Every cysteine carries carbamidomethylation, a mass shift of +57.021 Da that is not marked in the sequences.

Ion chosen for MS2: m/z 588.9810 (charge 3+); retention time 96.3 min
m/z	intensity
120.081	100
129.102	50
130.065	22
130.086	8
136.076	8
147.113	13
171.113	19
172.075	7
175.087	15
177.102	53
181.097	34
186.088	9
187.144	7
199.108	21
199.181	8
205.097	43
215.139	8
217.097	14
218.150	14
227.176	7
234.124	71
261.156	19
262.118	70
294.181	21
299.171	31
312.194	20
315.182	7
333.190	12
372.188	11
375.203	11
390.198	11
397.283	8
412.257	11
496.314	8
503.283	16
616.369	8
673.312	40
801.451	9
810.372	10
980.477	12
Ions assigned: 120.081 is F immonium; 129.102 is y1-H2O; 130.086 is y1-NH3; 147.113 is y1; 171.113 is AV internal; 177.102 is a2; 181.097 is PT-H2O internal; 187.144 is TL-CO internal; 199.108 is PT internal; 199.181 is LI-CO internal; 205.097 is b2; 215.139 is TL internal; 218.150 is y2; 227.176 is LI internal; 234.124 is a3; 262.118 is b3; 294.181 is PTL-H2O internal; 312.194 is PTL internal; 397.283 is LIAV internal; 496.314 is PTLIA internal; 673.312 is y6; 810.372 is y7; 980.477 is y9
Peptide: GFGVPTLIAVHPENDAK
Confidence: 90%
Elemental formula: C80H125N21O24
Share of listed intensity explained: 75%
Bonds covered: 7 of 16
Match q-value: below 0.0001
From protein: Ketol-acid reductoisomerase (NADP(+)) (ilvC, B4F1U6)
Residues: 168-184
Organism: Proteus mirabilis
Precursor neutral mass: 1763.921 Da
Likely also present: NFINAIIENK/2 at m/z 588.32, with 261.156 is y2; 375.203 is b3; 390.198 is y3; 503.283 is y4; 616.369 is y5; 801.451 is y7

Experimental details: Organisms in this study: Candida albicans and Proteus mirabilis HI4320. Experimental condition: strain: HI4320; medium: KBM cell culture medium; treatment: none (unconditioned medium); time: 5 h. Peptides were produced with trypsin as the protease. Measured on Q Exactive HF.